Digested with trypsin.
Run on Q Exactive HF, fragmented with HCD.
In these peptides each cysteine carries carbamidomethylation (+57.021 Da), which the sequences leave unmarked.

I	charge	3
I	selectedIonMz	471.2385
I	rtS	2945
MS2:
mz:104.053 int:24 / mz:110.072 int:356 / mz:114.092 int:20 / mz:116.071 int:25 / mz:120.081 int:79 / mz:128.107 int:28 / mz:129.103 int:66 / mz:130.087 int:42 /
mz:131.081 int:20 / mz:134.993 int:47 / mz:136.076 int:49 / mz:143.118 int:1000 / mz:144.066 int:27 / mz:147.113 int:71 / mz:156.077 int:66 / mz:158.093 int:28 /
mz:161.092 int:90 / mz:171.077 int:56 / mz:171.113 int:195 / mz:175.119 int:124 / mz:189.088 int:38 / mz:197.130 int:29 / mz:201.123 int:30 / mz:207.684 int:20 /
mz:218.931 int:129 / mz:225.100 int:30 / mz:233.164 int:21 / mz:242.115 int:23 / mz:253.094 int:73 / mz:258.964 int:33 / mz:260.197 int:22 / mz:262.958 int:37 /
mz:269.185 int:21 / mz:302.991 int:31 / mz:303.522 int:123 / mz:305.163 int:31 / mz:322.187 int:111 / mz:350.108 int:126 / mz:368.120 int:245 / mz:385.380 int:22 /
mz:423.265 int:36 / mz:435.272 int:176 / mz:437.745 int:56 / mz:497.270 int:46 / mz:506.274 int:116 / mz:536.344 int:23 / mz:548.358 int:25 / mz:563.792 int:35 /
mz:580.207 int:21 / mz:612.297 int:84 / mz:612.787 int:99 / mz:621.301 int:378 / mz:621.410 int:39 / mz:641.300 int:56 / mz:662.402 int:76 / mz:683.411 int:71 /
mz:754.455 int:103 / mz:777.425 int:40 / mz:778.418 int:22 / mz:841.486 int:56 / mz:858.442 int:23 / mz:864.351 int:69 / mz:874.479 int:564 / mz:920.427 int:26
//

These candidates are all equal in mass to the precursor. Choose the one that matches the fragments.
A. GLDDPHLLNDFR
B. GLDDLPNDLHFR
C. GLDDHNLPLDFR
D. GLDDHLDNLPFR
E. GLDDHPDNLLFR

GLDDHPDNLLFR, choice E. For the b and y ions, the match counts are 7 for A, 6 for B, 8 for C, 8 for D and 13 for E.

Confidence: high
Identified fragments:
y1 175.119
y2 322.187
y3 435.272
y4 548.358
y5 662.402
y6 777.425
y7 874.479
y7^2 437.745
y8^2 506.274
y9^2 563.792
y10^2 621.301
b2 171.113
b8 864.351
y1-17 158.093
y2-17 305.163
y8-18^2 497.270
y10-18^2 612.297
y10-17^2 612.787
a2 143.118
internal-DH-28 225.100
internal-DH 253.094
internal-DDH 368.120
imm. H 110.072
imm. F 120.081
Probable co-eluting peptide: TSAFIYLK/2 at m/z 471.77, with y1 147.113, b2 189.088, y2 260.197, y3 423.265, y4 536.344, y5 683.411, y6 754.455, y7 841.486